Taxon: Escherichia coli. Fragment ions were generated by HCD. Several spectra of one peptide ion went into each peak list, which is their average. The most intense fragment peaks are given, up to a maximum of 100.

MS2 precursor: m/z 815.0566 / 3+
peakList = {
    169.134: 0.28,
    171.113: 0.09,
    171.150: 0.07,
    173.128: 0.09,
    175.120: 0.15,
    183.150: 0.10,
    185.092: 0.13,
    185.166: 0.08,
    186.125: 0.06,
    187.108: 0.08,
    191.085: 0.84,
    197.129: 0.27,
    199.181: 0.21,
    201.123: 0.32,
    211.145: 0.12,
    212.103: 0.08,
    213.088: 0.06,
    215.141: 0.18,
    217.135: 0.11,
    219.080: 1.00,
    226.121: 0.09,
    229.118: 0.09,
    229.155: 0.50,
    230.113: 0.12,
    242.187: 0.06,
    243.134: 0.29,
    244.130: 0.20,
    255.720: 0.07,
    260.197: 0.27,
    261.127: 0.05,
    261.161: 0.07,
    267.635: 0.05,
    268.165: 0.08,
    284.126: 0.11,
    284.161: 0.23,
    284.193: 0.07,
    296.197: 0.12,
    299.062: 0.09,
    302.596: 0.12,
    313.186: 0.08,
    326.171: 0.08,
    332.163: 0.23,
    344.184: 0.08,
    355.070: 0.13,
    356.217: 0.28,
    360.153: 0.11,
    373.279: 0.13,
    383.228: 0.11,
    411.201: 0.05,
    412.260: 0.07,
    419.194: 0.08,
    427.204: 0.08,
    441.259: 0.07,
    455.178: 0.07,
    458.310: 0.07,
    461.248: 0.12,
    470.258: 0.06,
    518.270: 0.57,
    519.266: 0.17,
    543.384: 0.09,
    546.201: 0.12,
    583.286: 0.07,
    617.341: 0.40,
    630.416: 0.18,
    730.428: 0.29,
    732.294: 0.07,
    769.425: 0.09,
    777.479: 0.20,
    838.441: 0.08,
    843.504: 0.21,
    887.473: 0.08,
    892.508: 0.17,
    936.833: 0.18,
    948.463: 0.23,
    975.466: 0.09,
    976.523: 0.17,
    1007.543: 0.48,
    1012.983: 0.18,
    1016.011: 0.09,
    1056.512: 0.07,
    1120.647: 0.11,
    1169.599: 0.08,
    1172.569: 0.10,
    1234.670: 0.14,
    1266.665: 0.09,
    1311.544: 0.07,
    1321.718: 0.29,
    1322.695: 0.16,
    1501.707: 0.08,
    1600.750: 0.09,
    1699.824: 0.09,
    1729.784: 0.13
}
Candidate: SMISPVVC(+305.07)SNIDDFSGLIIK 99%
Formula: C104H171N25O36S3
Matched intensity: 35%
Backbone bonds with an ion: 14 of 19
From protein: PTS system N-acetylglucosamine-specific EIICBA component (nagE, P09323)
Residues: 612-631
Organism: Escherichia coli
Residues the ladder does not order: S1-M2, P5-V7, G16-L17, I19-K20
Fragment annotation:
219.080: b2
191.085: a2
1007.543: y9
1321.718: y12
260.197: y2
332.163: b3
284.161: internal SPV
777.479: y7
630.416: y6
1012.983: y16++
892.508: y8
1234.670: y11
373.279: y3
1729.784: y13
296.197: internal PVV
1120.647: y10
383.228: internal SPVV
543.384: y5
419.194: b4
284.193: internal GLI
1056.512: y17++
242.187: y2-H2O